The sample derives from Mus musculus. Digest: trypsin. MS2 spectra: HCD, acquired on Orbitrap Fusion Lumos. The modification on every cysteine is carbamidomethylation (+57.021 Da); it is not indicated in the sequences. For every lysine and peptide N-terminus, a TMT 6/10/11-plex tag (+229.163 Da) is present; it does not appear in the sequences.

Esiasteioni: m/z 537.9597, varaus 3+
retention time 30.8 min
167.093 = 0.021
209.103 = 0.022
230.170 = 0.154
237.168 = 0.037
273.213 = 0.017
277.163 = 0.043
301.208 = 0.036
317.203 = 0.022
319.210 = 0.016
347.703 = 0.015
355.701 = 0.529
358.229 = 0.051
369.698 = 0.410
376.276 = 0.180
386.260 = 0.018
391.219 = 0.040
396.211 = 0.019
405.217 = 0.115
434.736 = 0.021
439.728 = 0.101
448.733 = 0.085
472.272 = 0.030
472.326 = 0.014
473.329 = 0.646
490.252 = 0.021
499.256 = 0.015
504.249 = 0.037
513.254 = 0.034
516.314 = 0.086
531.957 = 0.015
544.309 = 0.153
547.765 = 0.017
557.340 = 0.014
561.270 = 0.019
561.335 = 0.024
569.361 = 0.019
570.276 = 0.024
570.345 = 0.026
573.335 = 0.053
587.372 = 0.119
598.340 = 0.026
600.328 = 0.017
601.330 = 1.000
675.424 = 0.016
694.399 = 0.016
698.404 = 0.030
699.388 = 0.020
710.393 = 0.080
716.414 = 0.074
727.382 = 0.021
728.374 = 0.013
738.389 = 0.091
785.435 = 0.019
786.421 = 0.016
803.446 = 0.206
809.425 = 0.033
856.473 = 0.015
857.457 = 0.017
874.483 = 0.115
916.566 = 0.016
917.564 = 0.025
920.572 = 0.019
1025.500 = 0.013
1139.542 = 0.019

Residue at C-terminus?
It is lysine (K).

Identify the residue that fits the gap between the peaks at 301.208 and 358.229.
Spacing 57.021 -> glycine (G), residue mass 57.021.

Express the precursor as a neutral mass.
1610.857 Da, from (m/z − 1.00728) × 3.

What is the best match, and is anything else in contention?
1. AGWGHASENPK, probability 0.99

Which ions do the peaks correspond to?
209.103 internal-HA, 230.170 whole tag, 237.168 y2^2+, 273.213 a1, 301.208 b1, 358.229 b2, 369.698 b5^2+, 376.276 y1, 396.211 b6-H2O^2+, 405.217 b6^2+, 439.728 b7-H2O^2+, 448.733 b7^2+, 473.329 y2, 504.249 b8-H2O^2+, 513.254 b8^2+, 516.314 a3, 531.957 parent-H2O^3+, 544.309 b3, 561.270 b9-H2O^2+, 569.361 y3-H2O, 570.276 b9^2+, 570.345 y3-NH3, 573.335 a4, 587.372 y3, 601.330 b4, 698.404 y4-H2O, 699.388 y4-NH3, 710.393 a5, 716.414 y4, 738.389 b5, 785.435 y5-H2O, 786.421 y5-NH3, 803.446 y5, 809.425 b6, 856.473 y6-H2O, 857.457 y6-NH3, 874.483 y6, 1025.500 b8, 1139.542 b9

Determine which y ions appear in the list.
y1, y2, y3, y4, y5 and y6.

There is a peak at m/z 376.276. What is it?
The ion y1 gives the peak at m/z 376.276; it corresponds to the last residue (K), charge 1+.